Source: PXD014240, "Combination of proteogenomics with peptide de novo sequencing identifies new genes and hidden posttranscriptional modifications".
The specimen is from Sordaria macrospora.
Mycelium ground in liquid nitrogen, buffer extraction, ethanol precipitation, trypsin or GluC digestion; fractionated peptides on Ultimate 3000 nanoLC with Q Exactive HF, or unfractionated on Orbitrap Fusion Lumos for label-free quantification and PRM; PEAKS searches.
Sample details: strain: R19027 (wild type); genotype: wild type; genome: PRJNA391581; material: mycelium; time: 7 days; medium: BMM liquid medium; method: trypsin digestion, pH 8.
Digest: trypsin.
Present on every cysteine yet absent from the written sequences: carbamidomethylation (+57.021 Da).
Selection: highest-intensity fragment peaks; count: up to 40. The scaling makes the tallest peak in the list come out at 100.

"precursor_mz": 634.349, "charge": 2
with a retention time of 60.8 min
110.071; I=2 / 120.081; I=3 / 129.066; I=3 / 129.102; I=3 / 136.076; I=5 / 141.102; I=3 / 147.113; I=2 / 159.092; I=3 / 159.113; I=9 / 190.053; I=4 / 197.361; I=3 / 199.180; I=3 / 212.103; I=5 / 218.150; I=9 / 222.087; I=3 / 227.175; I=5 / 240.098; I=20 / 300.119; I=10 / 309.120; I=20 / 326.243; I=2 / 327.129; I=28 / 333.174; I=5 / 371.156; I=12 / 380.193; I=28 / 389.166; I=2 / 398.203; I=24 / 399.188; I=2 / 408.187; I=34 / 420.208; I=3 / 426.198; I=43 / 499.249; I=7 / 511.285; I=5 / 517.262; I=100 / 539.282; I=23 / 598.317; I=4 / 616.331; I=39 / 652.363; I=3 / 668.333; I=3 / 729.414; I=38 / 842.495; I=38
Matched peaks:
mz,ion
147.113,y_1
218.150,y_2
333.174,y_3
420.208,y_4
517.262,y_5
616.331,y_6
729.414,y_7
842.495,y_8
240.098,b_2
327.129,b_3
426.198,b_4
539.282,b_5
652.363,b_6
129.102,y_1-H2O
499.249,y_5-H2O
598.317,y_6-H2O
222.087,b_2-H2O
309.120,b_3-H2O
408.187,b_4-H2O
212.103,a_2
398.203,a_4
511.285,a_5
199.180,int(II-CO)
227.175,int(II)
300.119,int(PSD)
326.243,int(VII)
371.156,int(PSDA)
399.188,int(VPSD)
Best match: [Gln->pyro-Glu]-QQSVIIVPSDAK 0.99
PTMs: cyclisation to pyroglutamate on the N-terminus
Monoisotopic mass: 1266.6820 Da
Backbone bonds with an ion: 10 of 11
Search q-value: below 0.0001
Protein match: Uncharacterized protein (SMACR_07559, A0A8S8ZYA4)
Species: Sordaria macrospora
Measured neutral mass: 1266.683 Da
Order not shown by the fragments: Q1-Q2